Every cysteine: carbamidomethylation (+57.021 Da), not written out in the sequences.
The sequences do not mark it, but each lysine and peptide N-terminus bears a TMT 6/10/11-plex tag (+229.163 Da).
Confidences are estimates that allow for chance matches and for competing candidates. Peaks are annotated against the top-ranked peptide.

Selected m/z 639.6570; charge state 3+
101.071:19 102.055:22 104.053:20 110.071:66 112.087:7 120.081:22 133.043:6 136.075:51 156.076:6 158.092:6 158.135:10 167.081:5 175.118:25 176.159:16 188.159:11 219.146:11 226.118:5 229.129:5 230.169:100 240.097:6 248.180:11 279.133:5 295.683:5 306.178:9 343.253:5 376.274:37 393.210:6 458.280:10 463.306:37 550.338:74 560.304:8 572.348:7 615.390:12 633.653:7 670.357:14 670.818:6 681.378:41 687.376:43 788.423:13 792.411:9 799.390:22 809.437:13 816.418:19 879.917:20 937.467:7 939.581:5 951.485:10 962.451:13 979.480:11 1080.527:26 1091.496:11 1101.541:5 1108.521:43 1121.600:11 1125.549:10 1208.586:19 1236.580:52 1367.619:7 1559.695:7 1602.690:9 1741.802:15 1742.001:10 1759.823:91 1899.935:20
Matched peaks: {"376.274": "y1 +K", "463.306": "y2 +S", "550.338": "y3 +S", "681.378": "y4 +M", "809.437": "y5 +Q", "1101.541": "y7 +YE", "572.348": "b2 +WR", "687.376": "b3 +D", "816.418": "b4 +E", "979.480": "b5 +Y", "1108.521": "b6 +E", "1236.580": "b7 +Q", "1367.619": "b8 +M", "792.411": "y5-NH3", "799.390": "b4-NH3", "962.451": "b5-NH3", "1091.496": "b6-NH3", "788.423": "a4", "951.485": "a5", "1080.527": "a6", "1208.586": "a7", "633.653": "precursor-H2O+++", "101.071": "imm(Q)", "102.055": "imm(E)", "104.053": "imm(M)", "112.087": "imm(R-NH3)", "136.075": "imm(Y)", "230.169": "cleaved tag"}
Candidates, best first:
#1 WRDEYEQMSSK: 99%
Elemental formula: C78[13C]8H131N19[15N]2O26S | Precursor mass error: -0.6 ppm | Intensity explained: 60% | Bonds covered: 9 of 10 | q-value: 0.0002 | Protein: Uncharacterized protein (NEMVEDRAFT_v1g244570, A7SDV7) | Precursor neutral mass: 1915.949 Da | Order not shown by the fragments: W1-R2

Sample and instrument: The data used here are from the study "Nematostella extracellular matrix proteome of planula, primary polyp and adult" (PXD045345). Material from Nematostella vectensis was analysed. Mesoglea decellularized with N-lauryl-sarcosinate and water washes; proteins solubilized in 1 M DTT at 90 °C, TCA precipitated, SP3 trypsin digestion, TMT10plex labelling pooled as TMT9plex, offline high pH RP fractionation, LC-MS/MS on Q Exactive. Conditions of this sample: material: decellularized mesoglea (extracellular matrix). The enzyme used for digestion was trypsin. Tandem mass spectra were obtained on Q Exactive.